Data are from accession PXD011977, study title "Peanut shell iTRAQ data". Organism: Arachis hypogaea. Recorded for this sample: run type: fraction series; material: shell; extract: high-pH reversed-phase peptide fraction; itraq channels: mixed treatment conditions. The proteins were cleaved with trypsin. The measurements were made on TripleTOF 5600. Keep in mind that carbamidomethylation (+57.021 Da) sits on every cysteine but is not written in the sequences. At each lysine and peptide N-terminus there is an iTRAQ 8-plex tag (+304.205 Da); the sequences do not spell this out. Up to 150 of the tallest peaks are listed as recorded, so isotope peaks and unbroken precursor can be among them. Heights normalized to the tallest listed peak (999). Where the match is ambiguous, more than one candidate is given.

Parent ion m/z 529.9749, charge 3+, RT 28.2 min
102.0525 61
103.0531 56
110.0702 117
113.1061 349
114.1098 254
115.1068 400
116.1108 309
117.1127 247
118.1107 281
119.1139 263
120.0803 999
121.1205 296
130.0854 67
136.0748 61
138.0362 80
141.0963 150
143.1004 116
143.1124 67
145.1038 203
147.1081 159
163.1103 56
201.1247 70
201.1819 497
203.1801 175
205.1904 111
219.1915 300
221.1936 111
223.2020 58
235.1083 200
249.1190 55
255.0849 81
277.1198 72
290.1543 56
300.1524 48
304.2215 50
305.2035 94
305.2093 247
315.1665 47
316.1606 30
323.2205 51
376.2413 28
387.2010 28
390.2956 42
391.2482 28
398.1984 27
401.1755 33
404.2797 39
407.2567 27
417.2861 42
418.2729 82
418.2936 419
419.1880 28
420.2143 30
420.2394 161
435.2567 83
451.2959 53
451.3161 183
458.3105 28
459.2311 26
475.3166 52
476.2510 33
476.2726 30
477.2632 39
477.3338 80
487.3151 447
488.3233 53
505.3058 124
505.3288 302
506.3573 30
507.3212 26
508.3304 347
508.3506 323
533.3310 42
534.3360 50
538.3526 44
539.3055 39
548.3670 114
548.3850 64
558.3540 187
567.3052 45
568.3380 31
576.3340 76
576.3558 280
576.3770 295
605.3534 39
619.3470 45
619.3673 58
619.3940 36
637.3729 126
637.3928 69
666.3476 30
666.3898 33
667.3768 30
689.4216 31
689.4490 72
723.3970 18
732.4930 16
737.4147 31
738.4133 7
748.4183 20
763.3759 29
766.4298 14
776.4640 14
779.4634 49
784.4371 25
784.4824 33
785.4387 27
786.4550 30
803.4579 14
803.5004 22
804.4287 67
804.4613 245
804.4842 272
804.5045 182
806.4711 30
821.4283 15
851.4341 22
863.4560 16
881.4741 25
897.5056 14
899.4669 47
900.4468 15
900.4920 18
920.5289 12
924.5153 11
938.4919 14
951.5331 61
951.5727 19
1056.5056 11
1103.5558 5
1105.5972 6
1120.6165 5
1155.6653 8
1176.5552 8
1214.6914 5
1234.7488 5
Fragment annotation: b_2-18 at 487.32 | b_1 at 418.29 | tag reporter at 115.11 | tag reporter at 113.11 | y_2 at 508.33 | tag reporter at 116.11 | b_2 at 505.33 | tag reporter at 121.12 | tag reporter at 118.11 | b_3 at 576.36 | b_5 at 804.48 | tag reporter at 119.11 | tag reporter at 114.11 | intact tag at 305.21 | tag reporter at 117.11 | b_3-18 at 558.35 | y_1 at 451.32 | y_3 at 637.37 | a_3 at 548.37 | a_2 at 477.33 | b_4 at 689.45 | b_6 at 951.53 | imm(E) at 102.05 | y_3-18 at 619.37 | b_2-18 M+1 at 488.32 | AID internal at 300.15 | y_5 at 899.47 | a_1 at 390.30 | b_5-18 at 786.46 | y_4 at 784.44 | y_5-18 at 881.47 | y_4-18 at 766.43
Candidate peptides: {"LSAIDFEGK": 0.99}
Monoisotopic mass: 1586.9129 Da
Explained intensity: 44%
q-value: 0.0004
Observed mass: 1586.903 Da